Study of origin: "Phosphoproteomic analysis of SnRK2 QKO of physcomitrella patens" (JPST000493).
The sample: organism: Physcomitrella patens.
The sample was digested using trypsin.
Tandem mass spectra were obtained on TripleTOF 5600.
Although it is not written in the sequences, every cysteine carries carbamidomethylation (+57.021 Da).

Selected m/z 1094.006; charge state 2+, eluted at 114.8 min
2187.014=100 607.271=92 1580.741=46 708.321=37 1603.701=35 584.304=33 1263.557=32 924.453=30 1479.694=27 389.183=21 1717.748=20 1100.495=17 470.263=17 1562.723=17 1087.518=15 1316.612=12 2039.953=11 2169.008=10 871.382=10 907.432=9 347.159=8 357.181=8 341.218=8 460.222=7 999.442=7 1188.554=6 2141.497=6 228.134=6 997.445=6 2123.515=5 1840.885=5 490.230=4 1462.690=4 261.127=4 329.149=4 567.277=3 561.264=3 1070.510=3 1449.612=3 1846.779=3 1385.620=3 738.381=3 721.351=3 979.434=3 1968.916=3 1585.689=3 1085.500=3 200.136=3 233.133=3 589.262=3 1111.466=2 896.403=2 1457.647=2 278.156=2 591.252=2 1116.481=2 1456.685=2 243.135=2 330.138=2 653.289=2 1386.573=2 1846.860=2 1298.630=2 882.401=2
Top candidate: NILENPGWYTQYTPYQAE - 99%
Theoretical neutral mass: 2185.9956 Da; Bond coverage: 14 of 17; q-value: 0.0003; Observed mass: 2185.997 Da; Specificity: one end was not made by the enzyme
Annotation:
2187.014=100(p) 607.271=92(y5) 1580.741=46(b13) 708.321=37(y6) 1603.701=35(y13) 584.304=33(b5) 1263.557=32(y10) 924.453=30(b8) 1479.694=27(b12) 389.183=21(internal-PYQ) 1717.748=20(y14) 1100.495=17(y9) 470.263=17(b4) 1562.723=17(b13-H2O) 1087.518=15(b9) 1316.612=12(b11) 2039.953=11(b17) 2169.008=10(?) 871.382=10(y7) 907.432=9(b8-NH3) 347.159=8(y3) 357.181=8(?) 341.218=8(b3) 460.222=7(internal-PYQA) 999.442=7(y8) 1188.554=6(b10) 2141.497=6(?) 228.134=6(b2) 997.445=6(?) 2123.515=5(?) 1840.885=5(b15) 490.230=4(internal-QYTP) 1462.690=4(b12-NH3) 261.127=4(?) 329.149=4(y3-H2O) 567.277=3(b5-NH3) 561.264=3(?) 1070.510=3(b9-NH3) 1449.612=3(y11) 1846.779=3(y15) 1385.620=3(?) 738.381=3(b7) 721.351=3(b7-NH3) 979.434=3(?) 1968.916=3(b16) 1585.689=3(y13-H2O) 1085.500=3(p-NH3++) 200.136=3(a2) 233.133=3(?) 589.262=3(y5-H2O) 1111.466=2(?) 896.403=2(?) 1457.647=2(?) 278.156=2(?) 591.252=2(?) 1116.481=2(?) 1456.685=2(?) 243.135=2(internal-LE) 330.138=2(?) 653.289=2(?) 1386.573=2(?) 1846.860=2(?) 1298.630=2(b11-H2O) 882.401=2(?)